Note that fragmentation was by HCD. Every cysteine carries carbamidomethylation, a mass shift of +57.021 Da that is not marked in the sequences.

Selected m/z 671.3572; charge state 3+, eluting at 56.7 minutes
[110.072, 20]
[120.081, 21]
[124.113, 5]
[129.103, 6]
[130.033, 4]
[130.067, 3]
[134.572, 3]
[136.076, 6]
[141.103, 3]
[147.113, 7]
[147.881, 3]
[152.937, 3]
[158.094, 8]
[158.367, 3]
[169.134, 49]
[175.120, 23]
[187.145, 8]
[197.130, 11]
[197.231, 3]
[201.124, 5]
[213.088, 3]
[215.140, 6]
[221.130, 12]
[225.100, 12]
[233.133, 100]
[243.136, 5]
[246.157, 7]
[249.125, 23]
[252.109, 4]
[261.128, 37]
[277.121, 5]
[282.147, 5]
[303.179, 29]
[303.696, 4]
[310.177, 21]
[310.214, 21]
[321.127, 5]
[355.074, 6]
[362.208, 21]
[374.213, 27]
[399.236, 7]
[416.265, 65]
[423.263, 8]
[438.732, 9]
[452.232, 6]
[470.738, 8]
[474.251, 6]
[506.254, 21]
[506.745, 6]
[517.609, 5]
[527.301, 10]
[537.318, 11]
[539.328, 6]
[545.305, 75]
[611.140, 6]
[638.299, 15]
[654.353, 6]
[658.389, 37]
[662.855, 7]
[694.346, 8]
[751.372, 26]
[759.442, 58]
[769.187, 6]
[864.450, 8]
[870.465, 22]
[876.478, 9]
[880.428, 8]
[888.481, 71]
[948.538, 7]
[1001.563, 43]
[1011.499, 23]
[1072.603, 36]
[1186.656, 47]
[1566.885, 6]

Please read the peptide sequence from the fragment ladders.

For precursor m/z 671.3572 and charge 3+: neutral mass 2011.050 Da.

y ladder as read from the C-terminus, with water plus a proton (19.018) as the base:
y1 175.120: +156.102 = R
y2 246.157: +71.037 = A
y3 303.179: +57.022 = G
y4 416.265: +113.086 = L/I
y5 545.305: +129.040 = E
y6 658.389: +113.084 = L/I
y7 759.442: +101.053 = T
y8 888.481: +129.039 = E
y9 1001.563: +113.082 = L/I
y10 1072.603: +71.040 = A
y11 1186.656: +114.053 = N
Last y ion to whole peptide (MH+): 825.40 = a gap that this step does not resolve

b series, N-terminal end first, starting from the mass of a proton (1.007):
b2 261.128: +260.121 = possibly L/I + M(+15.99), or P + Y
b3 374.213: +113.085 = L/I
b? 1011.499: +637.286 = a gap that this step does not resolve

Given the precursor mass, the b ion at 374.213 and the y ion at 1186.656 break bonds that are 452.20 apart: a gap that this step does not resolve

Together the steps give [260.121 Da]L[452.20 Da]NALETLELGAR, with each open stretch written as its mass. L is written for L/I.

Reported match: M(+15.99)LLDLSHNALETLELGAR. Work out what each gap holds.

M(+15.99)L accounts for the 260.121 gap (calc. 260.119).
DLSH accounts for the 452.20 gap (calc. 452.202).
The whole peptide comes to 2011.041 Da, against 2011.050 measured.

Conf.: 99%
Interpreted peaks: 175.120 -> y1 +R; 246.157 -> y2 +A; 303.179 -> y3 +G; 416.265 -> y4 +L; 545.305 -> y5 +E; 658.389 -> y6 +L; 759.442 -> y7 +T; 888.481 -> y8 +E; 1001.563 -> y9 +L; 1072.603 -> y10 +A; 1186.656 -> y11 +N; 876.478 -> y16^2; 261.128 -> b2 +M(+15.99)L; 374.213 -> b3 +L; 470.738 -> b8^2; 1011.499 -> b9 +A; 506.254 -> b9^2; 158.094 -> y1-17; 399.236 -> y4-17; 527.301 -> y5-18; 870.465 -> y8-18; 197.130 -> b2-64; 310.214 -> b3-64; 233.133 -> a2; 187.145 -> internal TL-28; 201.124 -> internal LS; 215.140 -> internal TL; 225.100 -> internal SH; 243.136 -> internal LE; 252.109 -> internal HN; 110.072 -> immonium H